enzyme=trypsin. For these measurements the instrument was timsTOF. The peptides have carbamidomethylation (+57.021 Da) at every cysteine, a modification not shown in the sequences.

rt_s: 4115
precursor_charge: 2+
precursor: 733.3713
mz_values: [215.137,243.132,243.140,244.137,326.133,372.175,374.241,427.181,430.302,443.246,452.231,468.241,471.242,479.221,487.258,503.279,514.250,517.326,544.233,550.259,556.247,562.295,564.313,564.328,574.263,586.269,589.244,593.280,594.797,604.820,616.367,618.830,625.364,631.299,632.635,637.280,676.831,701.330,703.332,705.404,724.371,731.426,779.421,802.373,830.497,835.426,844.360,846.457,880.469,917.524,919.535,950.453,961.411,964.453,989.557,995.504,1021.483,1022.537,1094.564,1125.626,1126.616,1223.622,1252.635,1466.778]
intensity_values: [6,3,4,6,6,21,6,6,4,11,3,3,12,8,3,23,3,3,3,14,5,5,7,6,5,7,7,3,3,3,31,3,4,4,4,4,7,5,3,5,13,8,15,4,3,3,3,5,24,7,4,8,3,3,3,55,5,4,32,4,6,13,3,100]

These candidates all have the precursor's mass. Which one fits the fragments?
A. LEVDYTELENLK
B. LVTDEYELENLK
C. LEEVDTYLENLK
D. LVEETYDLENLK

Best fit: C
b and y ions matched: 7 for A, 4 for B, 13 for C and 6 for D.

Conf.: secure
Marked peaks:
374.241,y3
503.279,y4
616.367,y5
779.421,y6
880.469,y7
995.504,y8
1094.564,y9
1223.622,y10
676.831,y11++
243.132,b2
372.175,b3
471.242,b4
586.269,b5
215.137,a2
443.246,a4
724.371,parent-H2O++